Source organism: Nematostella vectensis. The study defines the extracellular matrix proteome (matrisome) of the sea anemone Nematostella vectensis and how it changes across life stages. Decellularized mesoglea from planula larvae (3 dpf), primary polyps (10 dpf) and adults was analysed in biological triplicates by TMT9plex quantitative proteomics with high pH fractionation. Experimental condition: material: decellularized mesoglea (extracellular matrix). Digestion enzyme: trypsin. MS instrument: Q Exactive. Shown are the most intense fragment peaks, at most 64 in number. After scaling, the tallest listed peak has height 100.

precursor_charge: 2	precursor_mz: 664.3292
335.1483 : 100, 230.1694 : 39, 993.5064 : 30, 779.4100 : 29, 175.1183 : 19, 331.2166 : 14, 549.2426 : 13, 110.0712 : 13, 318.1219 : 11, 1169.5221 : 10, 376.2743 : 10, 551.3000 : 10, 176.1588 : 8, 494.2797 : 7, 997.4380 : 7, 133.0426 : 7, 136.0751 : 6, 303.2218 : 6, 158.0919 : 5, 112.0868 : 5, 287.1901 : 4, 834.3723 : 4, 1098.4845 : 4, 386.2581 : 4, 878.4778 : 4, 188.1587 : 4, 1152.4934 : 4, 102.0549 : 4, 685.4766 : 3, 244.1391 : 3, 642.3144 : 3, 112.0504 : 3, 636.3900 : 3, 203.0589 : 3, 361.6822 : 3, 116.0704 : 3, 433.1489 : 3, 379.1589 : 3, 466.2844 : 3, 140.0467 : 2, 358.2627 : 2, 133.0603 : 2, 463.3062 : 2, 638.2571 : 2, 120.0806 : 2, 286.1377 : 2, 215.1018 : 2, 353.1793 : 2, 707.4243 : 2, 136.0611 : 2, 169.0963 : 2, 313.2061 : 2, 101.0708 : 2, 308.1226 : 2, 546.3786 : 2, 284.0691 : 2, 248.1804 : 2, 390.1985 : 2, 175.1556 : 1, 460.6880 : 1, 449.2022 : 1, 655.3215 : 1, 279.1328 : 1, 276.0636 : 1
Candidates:
#1 (tmt)-TYGIDVDC(cam)R, probability 0.99
Modified residues: a TMT 6/10/11-plex tag on the N-terminus and carbamidomethylation on C8
Elemental formula: C53[13C]4H91N14[15N]O19S
Calculated monoisotopic mass: 1326.6441 Da
Explained intensity: 72%
Bond coverage: 7 of 8
Protein: Uncharacterized protein (NEMVEDRAFT_v1g197457, A7RI46)
Measured neutral mass: 1326.644 Da
Residues the ladder does not order: I4-D5
Labelled peaks: 112.09 = immonium R-NH3; 133.04 = immonium C(cam); 136.08 = immonium Y; 158.09 = y1-NH3; 175.12 = y1; 215.10 = int(DV); 230.17 = cleaved tag; 276.06 = int(DC(cam)); 286.14 = int(GID); 303.22 = a1; 318.12 = y2-NH3; 331.22 = b1; 335.15 = y2; 433.15 = y3-NH3; 449.20 = int(YGID); 466.28 = a2; 494.28 = b2; 549.24 = y4; 551.30 = b3; 655.32 = parent-H2O^2+; 779.41 = b5; 834.37 = y7; 878.48 = b6; 993.51 = b7; 997.44 = y8